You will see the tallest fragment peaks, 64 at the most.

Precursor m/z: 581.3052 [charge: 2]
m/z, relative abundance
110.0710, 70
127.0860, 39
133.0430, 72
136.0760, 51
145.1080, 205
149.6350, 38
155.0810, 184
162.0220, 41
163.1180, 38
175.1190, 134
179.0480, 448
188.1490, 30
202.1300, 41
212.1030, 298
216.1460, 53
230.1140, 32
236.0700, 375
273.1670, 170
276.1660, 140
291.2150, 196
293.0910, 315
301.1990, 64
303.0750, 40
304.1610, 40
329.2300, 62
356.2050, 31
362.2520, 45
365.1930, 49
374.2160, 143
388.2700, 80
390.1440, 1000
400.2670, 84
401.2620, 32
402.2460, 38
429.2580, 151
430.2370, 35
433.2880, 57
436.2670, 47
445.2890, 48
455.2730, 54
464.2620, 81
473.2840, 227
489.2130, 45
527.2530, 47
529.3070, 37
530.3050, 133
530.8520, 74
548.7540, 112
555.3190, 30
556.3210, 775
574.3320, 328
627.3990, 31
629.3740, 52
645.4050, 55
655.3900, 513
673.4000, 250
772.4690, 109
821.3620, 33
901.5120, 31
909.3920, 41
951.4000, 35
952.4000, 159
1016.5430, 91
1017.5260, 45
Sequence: (+144.10)-QTVTVVPGGC(+57.02) [0.99]
Modified residues: an iTRAQ 4-plex tag on the N-terminus and carbamidomethylation on C10
Chemical formula: C46[13C]3H84N13[15N]O16S
Calculated mass: 1160.5981 Da
Intensity explained: 68%
Specificity: one end was not made by the enzyme
Stretches of unproven order: none
Peaks accounted for: y1 179.0480; y2 236.0700; y3 293.0910; y4 390.1440; y5 489.2130; b1 273.1670; b2 374.2160; b3 473.2840; b4 574.3320; b5 673.4000; b6 772.4690; b2-H2O 356.2050; b3-H2O 455.2730; b4-H2O 556.3210; b5-H2O 655.3900; a3 445.2890; a5 645.4050; int. PG-CO 127.0860; int. PG 155.0810; int. PGG 212.1030; Imm-C(cam) 133.0430; whole tag 145.1080

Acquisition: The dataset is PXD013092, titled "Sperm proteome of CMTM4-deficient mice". Sample from Mus musculus. Sample conditions: material: sperm; itraq mix: Cmtm4 knockout and wild type. Digestion enzyme: trypsin. Measurements were performed with Q Exactive as the instrument.